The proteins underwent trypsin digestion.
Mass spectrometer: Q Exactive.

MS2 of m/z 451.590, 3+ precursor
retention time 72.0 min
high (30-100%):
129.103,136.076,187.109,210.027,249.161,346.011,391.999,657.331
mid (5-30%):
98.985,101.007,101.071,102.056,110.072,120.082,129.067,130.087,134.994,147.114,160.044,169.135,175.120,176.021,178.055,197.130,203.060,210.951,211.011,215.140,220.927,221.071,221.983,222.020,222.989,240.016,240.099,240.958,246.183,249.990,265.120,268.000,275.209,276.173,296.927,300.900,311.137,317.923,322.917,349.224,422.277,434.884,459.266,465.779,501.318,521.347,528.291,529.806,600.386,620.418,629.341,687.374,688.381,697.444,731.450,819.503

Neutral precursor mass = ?
The m/z less the proton mass (1.00728), all multiplied by 3, is 1351.748 Da.

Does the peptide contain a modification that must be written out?
No, none.

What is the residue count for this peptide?
11 amino acid residues.

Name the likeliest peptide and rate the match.
LYEQAQVVFKK - 0.99

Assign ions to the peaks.
- immonium Q, 101.071
- immonium E, 102.056
- immonium F, 120.082
- y1-H2O, 129.103
- y1-NH3, 130.087
- immonium Y, 136.076
- y1, 147.114
- a2, 249.161
- y2, 275.209
- y3, 422.277
- y8-NH3^2, 465.779
- y4, 521.347
- y9-H2O^2, 529.806
- y5, 620.418
- y6-NH3, 731.450